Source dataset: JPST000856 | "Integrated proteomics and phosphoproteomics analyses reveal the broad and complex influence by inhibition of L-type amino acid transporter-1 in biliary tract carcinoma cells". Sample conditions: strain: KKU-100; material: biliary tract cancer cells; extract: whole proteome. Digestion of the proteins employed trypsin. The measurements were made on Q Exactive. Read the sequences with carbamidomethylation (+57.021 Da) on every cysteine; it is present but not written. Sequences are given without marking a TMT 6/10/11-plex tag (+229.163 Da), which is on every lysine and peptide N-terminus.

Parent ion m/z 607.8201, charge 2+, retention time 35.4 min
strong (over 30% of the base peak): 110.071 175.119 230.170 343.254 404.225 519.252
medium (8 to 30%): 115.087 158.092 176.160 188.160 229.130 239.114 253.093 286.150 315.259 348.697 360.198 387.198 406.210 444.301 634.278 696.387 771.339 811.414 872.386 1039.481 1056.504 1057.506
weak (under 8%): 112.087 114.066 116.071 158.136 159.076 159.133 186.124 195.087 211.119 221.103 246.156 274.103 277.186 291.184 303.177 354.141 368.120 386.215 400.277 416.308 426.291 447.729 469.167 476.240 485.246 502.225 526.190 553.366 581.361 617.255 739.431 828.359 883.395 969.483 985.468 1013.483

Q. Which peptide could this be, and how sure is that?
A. LTHDDTGAR
Estimated confidence: secure, 99%
Also possible: n/a

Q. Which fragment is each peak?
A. 175.119 (y1), 246.156 (y2), 303.177 (y3), 404.225 (y4), 519.252 (y5), 634.278 (y6), 771.339 (y7), 872.386 (y8), 343.254 (b1), 444.301 (b2), 581.361 (b3), 696.387 (b4), 348.697 (b4^2), 811.414 (b5), 406.210 (b5^2), 969.483 (b7), 485.246 (b7^2), 158.092 (y1-17), 229.130 (y2-17), 286.150 (y3-17), 386.215 (y4-18), 387.198 (y4-17), 502.225 (y5-17), 617.255 (y6-17), 426.291 (b2-18), 447.729 (b6-18^2), 476.240 (b7-18^2), 315.259 (a1), 416.308 (a2), 553.366 (a3), 159.076 (int. TG), 211.119 (int. TH-28), 221.103 (int. TH-18), 239.114 (int. TH), 253.093 (int. HD), 274.103 (int. DTG), 354.141 (int. THD), 368.120 (int. HDD), 469.167 (int. THDD), 110.071 (imm(H)), 112.087 (imm(R-17)), 230.170 (whole tag)

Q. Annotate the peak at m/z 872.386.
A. m/z 872.386 is y8: the last 8 residues (THDDTGAR), charge 1+.

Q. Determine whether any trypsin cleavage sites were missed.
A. No missed sites.